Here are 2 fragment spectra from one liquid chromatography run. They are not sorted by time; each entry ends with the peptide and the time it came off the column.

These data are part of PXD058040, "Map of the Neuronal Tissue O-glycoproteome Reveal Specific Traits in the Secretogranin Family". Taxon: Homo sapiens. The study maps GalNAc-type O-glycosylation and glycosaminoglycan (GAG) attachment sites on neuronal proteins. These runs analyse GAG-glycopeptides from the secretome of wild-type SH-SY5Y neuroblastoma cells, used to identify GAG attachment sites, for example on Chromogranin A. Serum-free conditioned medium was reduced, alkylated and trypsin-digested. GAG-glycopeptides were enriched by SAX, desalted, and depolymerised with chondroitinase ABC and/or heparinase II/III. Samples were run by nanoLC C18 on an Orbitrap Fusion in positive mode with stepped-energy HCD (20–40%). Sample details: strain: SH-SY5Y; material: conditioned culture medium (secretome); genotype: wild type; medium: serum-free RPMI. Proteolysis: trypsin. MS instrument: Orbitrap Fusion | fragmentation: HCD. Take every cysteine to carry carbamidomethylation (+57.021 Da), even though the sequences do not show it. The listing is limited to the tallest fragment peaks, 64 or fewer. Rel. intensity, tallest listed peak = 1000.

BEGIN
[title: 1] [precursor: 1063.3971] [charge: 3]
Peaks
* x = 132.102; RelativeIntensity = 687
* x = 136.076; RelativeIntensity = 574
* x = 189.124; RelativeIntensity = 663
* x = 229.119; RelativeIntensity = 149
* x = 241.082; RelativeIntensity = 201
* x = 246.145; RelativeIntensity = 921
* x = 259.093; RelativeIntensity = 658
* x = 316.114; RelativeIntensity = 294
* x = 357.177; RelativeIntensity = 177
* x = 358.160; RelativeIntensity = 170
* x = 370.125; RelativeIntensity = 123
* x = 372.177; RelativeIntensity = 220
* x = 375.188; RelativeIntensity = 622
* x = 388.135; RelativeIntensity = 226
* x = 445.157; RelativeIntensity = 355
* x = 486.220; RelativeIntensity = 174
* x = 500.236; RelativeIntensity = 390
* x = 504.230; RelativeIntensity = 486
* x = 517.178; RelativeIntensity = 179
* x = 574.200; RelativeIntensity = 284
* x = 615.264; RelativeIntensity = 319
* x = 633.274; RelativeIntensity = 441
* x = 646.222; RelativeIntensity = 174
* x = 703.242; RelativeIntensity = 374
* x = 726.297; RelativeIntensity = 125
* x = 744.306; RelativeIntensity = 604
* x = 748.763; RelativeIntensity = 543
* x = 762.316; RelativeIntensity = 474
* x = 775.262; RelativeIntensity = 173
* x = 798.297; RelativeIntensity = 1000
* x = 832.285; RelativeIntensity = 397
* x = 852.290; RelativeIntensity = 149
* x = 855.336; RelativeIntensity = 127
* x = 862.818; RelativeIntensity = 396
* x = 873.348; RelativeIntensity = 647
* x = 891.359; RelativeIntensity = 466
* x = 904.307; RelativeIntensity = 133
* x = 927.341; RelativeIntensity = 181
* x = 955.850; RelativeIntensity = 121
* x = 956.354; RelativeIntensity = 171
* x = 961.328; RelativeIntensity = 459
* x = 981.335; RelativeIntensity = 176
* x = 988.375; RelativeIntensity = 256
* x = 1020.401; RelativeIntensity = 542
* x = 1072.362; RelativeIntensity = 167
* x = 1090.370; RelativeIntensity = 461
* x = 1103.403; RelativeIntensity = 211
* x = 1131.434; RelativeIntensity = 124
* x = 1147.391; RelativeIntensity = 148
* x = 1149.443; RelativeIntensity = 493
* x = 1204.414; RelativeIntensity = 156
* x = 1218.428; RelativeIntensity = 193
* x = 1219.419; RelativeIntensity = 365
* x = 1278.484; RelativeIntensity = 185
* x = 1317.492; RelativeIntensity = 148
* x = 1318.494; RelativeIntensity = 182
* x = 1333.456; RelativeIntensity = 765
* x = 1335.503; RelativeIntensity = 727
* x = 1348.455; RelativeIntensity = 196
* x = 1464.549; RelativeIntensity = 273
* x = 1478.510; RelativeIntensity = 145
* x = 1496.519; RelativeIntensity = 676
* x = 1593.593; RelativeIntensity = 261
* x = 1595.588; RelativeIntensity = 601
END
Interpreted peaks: 132.102: y1; 136.076: imm Y; 189.124: y2; 229.119: int. VE; 241.082: b2-H2O; 246.145: y3; 259.093: b2; 316.114: int. EEG; 357.177: y4-H2O; 358.160: int. VEE; 370.125: int. EEE-H2O; 372.177: b3; 375.188: y4; 388.135: int. EEE; 445.157: int. EEGE; 486.220: y5-H2O; 500.236: b4; 504.230: y5; 517.178: int. EEEE; 615.264: b5; 633.274: y6; 726.297: b6-H2O; 744.306: b6; 762.316: y7; 855.336: b7-H2O; 873.348: b7; 891.359: y8; 988.375: b8; 1020.401: y9; 1103.403: b9; 1131.434: y10-H2O; 1149.443: y10; 1218.428: b10; 1278.484: y11; 1317.492: y12-H2O; 1318.494: y12-H2O M+1; 1333.456: b11; 1335.503: y12; 1464.549: y13; 1478.510: b12-H2O; 1496.519: b12; 1593.593: y14; 1595.588: b13
Suggested sequence: EEIQDEEDDDDYVEEGEEEEEEEEGGL
Confidence: 99%
Elution time: 36.0 minutes

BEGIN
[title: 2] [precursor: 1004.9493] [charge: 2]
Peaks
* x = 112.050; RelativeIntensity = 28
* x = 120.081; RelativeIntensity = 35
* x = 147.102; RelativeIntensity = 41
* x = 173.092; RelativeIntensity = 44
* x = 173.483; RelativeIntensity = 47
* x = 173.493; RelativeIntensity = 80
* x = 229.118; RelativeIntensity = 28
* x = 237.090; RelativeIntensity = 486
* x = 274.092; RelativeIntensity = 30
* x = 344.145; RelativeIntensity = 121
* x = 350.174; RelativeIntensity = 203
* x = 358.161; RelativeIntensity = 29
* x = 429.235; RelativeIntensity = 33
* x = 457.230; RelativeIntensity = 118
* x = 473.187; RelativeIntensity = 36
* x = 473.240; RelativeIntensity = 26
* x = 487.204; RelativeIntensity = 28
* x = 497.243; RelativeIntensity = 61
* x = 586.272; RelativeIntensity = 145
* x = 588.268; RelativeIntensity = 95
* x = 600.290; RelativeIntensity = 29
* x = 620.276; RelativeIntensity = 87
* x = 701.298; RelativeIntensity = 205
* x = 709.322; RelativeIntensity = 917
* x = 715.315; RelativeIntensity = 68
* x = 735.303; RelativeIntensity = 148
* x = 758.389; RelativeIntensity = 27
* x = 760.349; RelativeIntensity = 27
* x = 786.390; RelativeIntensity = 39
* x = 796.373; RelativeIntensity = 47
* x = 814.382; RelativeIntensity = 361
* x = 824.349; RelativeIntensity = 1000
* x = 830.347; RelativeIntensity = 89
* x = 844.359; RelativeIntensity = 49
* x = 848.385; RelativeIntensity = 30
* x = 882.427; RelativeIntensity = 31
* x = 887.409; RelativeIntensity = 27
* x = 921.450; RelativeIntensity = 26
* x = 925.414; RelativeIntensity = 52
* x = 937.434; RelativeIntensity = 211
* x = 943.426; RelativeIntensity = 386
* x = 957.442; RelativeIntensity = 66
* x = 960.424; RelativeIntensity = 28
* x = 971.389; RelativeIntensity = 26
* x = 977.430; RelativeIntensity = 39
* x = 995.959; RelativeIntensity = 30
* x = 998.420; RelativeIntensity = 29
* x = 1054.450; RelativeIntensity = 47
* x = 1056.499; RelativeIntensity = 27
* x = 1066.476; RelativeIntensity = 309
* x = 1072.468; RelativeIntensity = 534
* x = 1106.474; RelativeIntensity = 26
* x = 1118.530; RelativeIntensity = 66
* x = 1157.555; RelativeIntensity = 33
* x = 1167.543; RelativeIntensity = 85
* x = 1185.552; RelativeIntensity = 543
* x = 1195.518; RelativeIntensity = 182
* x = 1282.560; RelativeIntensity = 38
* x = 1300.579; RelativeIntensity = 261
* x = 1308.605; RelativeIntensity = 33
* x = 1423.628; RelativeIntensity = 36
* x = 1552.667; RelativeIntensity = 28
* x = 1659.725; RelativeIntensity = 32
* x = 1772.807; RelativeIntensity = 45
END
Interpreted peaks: 120.081: imm F; 173.092: y2-CH4SO; 229.118: b2; 237.090: y2; 344.145: b3; 350.174: y3; 358.161: int. DIE; 429.235: a4; 457.230: b4; 473.187: int. DIED; 473.240: int. PDFI; 487.204: int. EDLE; 497.243: y4; 586.272: b5; 620.276: int. PDFIM(ox); 701.298: b6; 709.322: y6; 760.349: y7-CH4SO; 786.390: a7; 796.373: b7-H2O; 814.382: b7; 824.349: y7; 925.414: b8-H2O; 937.434: y8; 943.426: b8; 1054.450: b9-H2O; 1066.476: y9; 1072.468: b9; 1157.555: a10; 1167.543: b10-H2O; 1185.552: b10; 1195.518: y10; 1282.560: b11-H2O; 1300.579: b11; 1308.605: y11; 1423.628: y12; 1552.667: y13; 1659.725: b14; 1772.807: b15
Suggested sequence: DIDIEDLEELDPDFIM(ox)A
Confidence: 99%
Elution time: 58.3 minutes